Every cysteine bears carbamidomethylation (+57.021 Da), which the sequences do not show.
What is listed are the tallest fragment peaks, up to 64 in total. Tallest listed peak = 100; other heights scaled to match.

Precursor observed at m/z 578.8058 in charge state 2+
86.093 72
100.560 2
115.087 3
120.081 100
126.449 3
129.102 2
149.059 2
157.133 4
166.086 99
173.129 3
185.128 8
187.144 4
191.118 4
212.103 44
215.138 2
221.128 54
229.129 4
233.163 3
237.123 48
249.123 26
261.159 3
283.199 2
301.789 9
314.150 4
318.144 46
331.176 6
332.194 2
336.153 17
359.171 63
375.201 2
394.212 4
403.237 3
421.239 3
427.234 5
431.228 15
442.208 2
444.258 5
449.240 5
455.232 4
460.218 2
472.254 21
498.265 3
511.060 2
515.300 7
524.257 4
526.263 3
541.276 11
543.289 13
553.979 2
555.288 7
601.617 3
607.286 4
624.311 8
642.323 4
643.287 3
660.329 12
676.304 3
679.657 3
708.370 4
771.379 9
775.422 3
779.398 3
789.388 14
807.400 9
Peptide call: TFSIPNFLAF
Conf.: confident, 99%
Close rivals: none found
Calculated mass: 1155.5964 Da
Explained intensity: 73%
Backbone bonds with an ion: 7 of 9
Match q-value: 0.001
From protein: Thioredoxin domain-containing protein (SMACR_02087, A0A8S8ZP57)
Protein positions: 49-58
Taxon: Sordaria macrospora
Measured neutral mass: 1155.597 Da
Cleavage: one end was not made by the enzyme
Order not shown by the fragments: T1-F2, P5-N6
Fragment ions: 120.081 [immonium F]; 157.133 [internal LA-CO]; 166.086 [y(1)+]; 185.128 [internal LA]; 212.103 [internal PN]; 221.128 [a(2)+]; 233.163 [internal FL-CO]; 237.123 [y(2)+]; 249.123 [b(2)+]; 261.159 [internal FL]; 318.144 [b(3)-H2O+]; 332.194 [y(3)-H2O+]; 336.153 [b(3)+]; 359.171 [internal PNF]; 375.201 [internal NFL]; 431.228 [b(4)-H2O+]; 449.240 [b(4)+]; 472.254 [internal IPNF]; 543.289 [internal PNFLA]; 642.323 [b(6)-H2O+]; 660.329 [b(6)+]; 708.370 [y(6)+]; 789.388 [b(7)-H2O+]; 807.400 [b(7)+]

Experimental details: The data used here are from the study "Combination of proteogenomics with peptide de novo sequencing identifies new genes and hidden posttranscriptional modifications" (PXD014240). The sample was taken from Sordaria macrospora. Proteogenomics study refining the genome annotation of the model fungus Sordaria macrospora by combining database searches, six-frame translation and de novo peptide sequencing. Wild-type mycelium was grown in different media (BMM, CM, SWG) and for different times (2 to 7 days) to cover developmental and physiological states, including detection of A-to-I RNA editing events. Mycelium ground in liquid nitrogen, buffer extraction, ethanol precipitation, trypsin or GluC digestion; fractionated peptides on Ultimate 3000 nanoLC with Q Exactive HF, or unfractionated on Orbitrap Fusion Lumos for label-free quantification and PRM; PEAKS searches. Recorded for this sample: strain: R19027 (wild type); genotype: wild type; genome: PRJNA391581; material: mycelium; time: 7 days; medium: BMM liquid medium; method: trypsin digestion, pH 8. The enzyme used for digestion was trypsin.